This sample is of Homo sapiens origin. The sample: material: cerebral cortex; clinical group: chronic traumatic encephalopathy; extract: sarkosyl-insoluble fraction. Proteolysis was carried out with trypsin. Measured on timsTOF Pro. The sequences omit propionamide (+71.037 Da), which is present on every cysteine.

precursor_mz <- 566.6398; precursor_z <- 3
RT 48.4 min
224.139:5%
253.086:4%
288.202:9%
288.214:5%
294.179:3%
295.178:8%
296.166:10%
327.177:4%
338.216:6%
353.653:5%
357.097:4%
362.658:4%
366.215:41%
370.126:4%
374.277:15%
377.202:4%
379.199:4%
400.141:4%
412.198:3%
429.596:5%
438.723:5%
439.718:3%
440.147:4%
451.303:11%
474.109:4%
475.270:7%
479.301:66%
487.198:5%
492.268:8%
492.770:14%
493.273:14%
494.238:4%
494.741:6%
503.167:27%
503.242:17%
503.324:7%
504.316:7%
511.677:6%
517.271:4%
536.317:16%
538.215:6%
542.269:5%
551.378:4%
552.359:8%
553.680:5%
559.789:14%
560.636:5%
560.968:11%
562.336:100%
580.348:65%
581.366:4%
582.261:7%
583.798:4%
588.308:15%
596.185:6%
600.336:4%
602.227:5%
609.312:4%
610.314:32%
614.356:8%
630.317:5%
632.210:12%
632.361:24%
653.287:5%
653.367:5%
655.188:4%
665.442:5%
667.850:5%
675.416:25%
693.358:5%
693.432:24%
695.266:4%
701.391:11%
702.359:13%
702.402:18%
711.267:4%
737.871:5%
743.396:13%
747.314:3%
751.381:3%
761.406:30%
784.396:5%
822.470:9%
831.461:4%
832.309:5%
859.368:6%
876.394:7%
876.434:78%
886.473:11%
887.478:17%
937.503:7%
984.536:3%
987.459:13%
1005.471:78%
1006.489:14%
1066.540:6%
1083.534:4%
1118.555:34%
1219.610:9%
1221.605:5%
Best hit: unidentified